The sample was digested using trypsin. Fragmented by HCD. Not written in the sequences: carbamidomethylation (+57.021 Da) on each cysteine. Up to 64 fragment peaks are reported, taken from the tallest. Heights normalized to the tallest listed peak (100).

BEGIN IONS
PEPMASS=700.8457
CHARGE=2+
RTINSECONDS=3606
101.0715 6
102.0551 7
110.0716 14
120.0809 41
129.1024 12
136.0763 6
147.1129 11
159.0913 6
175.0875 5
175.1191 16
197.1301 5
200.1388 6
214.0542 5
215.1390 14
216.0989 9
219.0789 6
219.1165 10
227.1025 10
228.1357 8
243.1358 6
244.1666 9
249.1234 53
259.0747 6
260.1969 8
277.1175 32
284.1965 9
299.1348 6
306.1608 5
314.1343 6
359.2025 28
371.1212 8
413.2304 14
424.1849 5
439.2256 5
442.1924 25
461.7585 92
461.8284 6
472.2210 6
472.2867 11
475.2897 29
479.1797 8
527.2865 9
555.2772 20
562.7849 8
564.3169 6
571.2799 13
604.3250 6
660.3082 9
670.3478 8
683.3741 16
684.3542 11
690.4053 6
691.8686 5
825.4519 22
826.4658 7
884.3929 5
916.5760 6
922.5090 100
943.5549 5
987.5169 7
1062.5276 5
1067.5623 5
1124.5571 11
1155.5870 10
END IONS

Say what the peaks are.
101.07 Imm-Q
102.06 Imm-E
120.08 Imm-F
175.12 y(1)
249.12 a(2)
277.12 b(2)
359.20 y(3)
413.23 y(7)^2
461.76 y(8)^2
472.29 y(4)
479.18 b(4)
562.78 y(10)^2
825.45 y(7)
922.51 y(8)
1124.56 y(10)

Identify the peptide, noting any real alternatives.
1. FESDPPQQLPSR	99%

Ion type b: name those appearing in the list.
b2 and b4.

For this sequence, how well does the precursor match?
The deviation from the calculated m/z of 700.8439 is +2.6 ppm.